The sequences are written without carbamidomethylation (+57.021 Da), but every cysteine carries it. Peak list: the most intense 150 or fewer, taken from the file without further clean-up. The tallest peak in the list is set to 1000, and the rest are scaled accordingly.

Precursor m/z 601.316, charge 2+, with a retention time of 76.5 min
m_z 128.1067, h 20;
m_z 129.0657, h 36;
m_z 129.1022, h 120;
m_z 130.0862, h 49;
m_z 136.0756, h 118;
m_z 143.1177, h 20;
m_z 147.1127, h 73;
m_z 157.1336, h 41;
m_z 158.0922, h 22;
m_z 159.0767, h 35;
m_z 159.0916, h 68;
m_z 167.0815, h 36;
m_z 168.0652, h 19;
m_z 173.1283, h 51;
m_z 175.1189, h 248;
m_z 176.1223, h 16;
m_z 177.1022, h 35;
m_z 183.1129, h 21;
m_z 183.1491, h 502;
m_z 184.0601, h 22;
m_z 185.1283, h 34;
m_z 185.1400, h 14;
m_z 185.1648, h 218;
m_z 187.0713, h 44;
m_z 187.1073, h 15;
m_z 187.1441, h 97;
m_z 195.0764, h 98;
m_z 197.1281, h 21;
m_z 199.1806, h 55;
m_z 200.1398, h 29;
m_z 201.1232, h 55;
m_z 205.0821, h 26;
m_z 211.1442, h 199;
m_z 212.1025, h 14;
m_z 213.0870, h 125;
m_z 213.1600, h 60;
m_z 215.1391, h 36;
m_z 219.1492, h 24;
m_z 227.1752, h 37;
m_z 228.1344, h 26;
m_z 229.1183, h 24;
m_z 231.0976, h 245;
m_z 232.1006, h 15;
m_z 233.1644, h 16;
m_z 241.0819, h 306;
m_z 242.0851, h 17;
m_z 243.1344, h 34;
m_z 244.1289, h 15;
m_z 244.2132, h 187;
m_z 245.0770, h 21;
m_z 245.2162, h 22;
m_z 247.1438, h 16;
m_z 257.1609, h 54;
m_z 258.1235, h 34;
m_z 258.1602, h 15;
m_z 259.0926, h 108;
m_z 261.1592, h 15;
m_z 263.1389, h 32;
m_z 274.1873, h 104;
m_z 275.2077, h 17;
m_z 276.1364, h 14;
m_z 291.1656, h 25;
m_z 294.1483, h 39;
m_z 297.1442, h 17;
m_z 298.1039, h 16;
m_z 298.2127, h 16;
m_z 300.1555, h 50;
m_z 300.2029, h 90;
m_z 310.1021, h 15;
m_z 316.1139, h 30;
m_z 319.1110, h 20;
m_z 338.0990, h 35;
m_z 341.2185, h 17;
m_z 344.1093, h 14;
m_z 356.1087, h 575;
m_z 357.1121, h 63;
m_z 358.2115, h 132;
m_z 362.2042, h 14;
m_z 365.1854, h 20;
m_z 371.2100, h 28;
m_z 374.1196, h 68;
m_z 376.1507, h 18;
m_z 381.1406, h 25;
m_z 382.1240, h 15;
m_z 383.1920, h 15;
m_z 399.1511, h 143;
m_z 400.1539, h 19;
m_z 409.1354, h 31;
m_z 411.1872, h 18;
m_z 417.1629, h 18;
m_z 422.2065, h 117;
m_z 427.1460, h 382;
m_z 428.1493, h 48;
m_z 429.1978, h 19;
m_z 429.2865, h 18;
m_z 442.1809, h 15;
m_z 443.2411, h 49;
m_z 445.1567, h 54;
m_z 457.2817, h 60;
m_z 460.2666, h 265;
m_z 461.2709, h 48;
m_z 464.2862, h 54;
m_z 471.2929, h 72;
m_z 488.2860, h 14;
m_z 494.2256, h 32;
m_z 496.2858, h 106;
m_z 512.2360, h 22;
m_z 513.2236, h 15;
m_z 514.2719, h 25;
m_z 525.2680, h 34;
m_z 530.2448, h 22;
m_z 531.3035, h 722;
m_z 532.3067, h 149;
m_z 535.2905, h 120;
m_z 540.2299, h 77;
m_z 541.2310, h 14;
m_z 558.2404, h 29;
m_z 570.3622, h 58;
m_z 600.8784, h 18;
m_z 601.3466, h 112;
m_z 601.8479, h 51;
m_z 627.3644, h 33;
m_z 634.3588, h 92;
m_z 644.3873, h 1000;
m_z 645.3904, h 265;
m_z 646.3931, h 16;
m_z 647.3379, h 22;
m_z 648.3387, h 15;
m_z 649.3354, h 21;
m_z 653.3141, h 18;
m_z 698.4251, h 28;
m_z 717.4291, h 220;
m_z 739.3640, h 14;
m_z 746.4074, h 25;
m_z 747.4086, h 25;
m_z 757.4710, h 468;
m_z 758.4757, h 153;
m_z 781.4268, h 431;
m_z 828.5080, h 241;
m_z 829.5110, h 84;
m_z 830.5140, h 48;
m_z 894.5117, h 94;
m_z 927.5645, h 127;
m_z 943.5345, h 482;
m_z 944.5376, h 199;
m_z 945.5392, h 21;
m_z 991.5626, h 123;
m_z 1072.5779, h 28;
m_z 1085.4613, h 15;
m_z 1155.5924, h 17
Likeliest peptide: EEDALLAWVR
Conf.: 99%
Molecular formula: C54H84N14O17
Monoisotopic mass: 1200.6139 Da
Matched intensity: 57%
Bond coverage: 9 of 9
Organism: Entamoeba histolytica
Ion assignments:
157.1336	int AL-CO
158.0922	y(1)-NH3
159.0767	int DA-CO
159.0916	Imm-W
175.1189	y(1)
176.1223	y(1) isotope
185.1283	int AL
187.0713	int DA
199.1806	int LL-CO
227.1752	int LL
231.0976	a(2)
232.1006	a(2) isotope
241.0819	b(2)-H2O
242.0851	b(2)-H2O isotope
245.0770	int ED
257.1609	y(2)-NH3
258.1235	int AW
259.0926	b(2)
274.1873	y(2)
298.1039	int EDA-H2O
298.2127	int ALL
300.1555	int DAL
316.1139	int EDA
356.1087	b(3)-H2O
357.1121	b(3)-H2O isotope
371.2100	int LAW
374.1196	b(3)
417.1629	a(4)
427.1460	b(4)-H2O
428.1493	b(4)-H2O isotope
429.1978	int EDAL
443.2411	y(3)-NH3
445.1567	b(4)
460.2666	y(3)
461.2709	y(3) isotope
514.2719	y(4)-NH3
530.2448	a(5)
531.3035	y(4)
532.3067	y(4) isotope
540.2299	b(5)-H2O
541.2310	b(5)-H2O isotope
558.2404	b(5)
627.3644	y(5)-NH3
644.3873	y(5)
645.3904	y(5) isotope
646.3931	y(5) 2nd isotope
653.3141	b(6)-H2O
757.4710	y(6)
758.4757	y(6) isotope
828.5080	y(7)
829.5110	y(7) isotope
830.5140	y(7) 2nd isotope
943.5345	y(8)
944.5376	y(8) isotope
945.5392	y(8) 2nd isotope
1072.5779	y(9)

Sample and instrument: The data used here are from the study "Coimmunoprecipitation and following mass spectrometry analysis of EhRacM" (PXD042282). This sample is of Entamoeba histolytica HM-1:IMSS origin. Sample conditions: strain: HM-1:IMSS; material: trophozoites; genotype: empty vector (pEhEx-HA mock); treatment: DSP crosslinking; medium: BIS medium; extract: anti-HA co-immunoprecipitation eluate. Digest: trypsin. Instrument for these spectra: Orbitrap Fusion Lumos.